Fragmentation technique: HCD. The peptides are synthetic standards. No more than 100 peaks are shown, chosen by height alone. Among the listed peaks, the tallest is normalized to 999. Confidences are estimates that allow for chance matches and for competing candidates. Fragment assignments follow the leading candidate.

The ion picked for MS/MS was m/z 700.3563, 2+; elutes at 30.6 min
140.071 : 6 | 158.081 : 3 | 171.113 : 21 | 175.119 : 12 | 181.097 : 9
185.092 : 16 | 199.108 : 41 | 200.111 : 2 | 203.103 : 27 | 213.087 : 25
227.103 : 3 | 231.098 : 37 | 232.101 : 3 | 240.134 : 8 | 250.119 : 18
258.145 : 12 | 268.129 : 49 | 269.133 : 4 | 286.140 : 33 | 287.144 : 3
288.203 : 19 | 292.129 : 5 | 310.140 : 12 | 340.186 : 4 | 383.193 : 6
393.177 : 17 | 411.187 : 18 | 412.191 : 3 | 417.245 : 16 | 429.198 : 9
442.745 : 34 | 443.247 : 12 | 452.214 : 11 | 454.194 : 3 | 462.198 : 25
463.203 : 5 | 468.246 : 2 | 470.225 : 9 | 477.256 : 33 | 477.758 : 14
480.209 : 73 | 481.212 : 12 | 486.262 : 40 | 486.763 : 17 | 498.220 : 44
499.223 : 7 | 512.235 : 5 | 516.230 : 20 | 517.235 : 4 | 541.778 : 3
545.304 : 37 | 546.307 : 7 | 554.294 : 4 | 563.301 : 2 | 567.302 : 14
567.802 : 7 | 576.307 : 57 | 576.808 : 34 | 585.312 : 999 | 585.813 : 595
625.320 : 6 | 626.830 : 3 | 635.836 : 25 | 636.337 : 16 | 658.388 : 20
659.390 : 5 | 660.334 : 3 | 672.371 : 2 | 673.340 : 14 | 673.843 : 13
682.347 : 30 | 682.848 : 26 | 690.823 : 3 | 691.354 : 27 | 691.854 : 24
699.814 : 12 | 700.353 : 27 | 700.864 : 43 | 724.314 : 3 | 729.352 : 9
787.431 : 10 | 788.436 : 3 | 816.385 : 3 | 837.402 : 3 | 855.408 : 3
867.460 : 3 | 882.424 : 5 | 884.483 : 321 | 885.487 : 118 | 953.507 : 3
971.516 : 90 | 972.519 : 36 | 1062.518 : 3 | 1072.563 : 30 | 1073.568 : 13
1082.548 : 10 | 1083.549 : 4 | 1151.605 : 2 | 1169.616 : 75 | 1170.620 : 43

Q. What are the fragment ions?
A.
175.119  y(1)
288.203  y(2)
417.245  y(3)
545.304  y(4)
658.388  y(5)
787.431  y(6)
884.483  y(7)
442.745  y(7)++
971.516  y(8)
486.262  y(8)++
1072.563  y(9)
1169.616  y(10)
585.312  y(10)++
635.836  y(11)++
231.098  b(2)
429.198  b(4)
516.230  b(5)
855.408  b(8)
867.460  y(7)-NH3
953.507  y(8)-H2O
477.256  y(8)-H2O++
1151.605  y(10)-H2O
576.307  y(10)-H2O++
626.830  y(11)-H2O++
213.087  b(2)-H2O
310.140  b(3)-H2O
411.187  b(4)-H2O
498.220  b(5)-H2O
724.314  b(7)-H2O
837.402  b(8)-H2O
203.103  a(2)
691.354  parent-H2O++
700.353  parent++
171.113  internal TP-CO
181.097  internal TP-H2O
185.092  internal SP
199.108  internal TP
227.103  internal PE
268.129  internal PTS-H2O
286.140  internal PTS
340.186  internal PEI
383.193  internal PTSP
468.246  internal PEIQ
512.235  internal PTSPE
625.320  internal PTSPEI
200.111  internal TP iso1
232.101  b(2) iso1
269.133  internal PTS-H2O iso1
287.144  internal PTS iso1
412.191  b(4)-H2O iso1
443.247  y(7)++ iso1
477.758  y(8)-H2O++ iso1
486.763  y(8)++ iso1
499.223  b(5)-H2O iso1
517.235  b(5) iso1
546.307  y(4) iso1
576.808  y(10)-H2O++ iso1
585.813  y(10)++ iso1
636.337  y(11)++ iso1
659.390  y(5) iso1
691.854  parent-H2O++ iso1
788.436  y(6) iso1
885.487  y(7) iso1
972.519  y(8) iso1
1073.568  y(9) iso1
1170.620  y(10) iso1

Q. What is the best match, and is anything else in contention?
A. ETPTSPEIQELR
Confidence: high, 99%

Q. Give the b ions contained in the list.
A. b2, b4, b5 and b8.

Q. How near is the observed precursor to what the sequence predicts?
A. Compared with the calculated m/z (700.3568), the error amounts to -0.7 ppm.

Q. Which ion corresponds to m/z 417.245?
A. The ion y(3) accounts for m/z 417.245: the last 3 residues (ELR), charge 1+.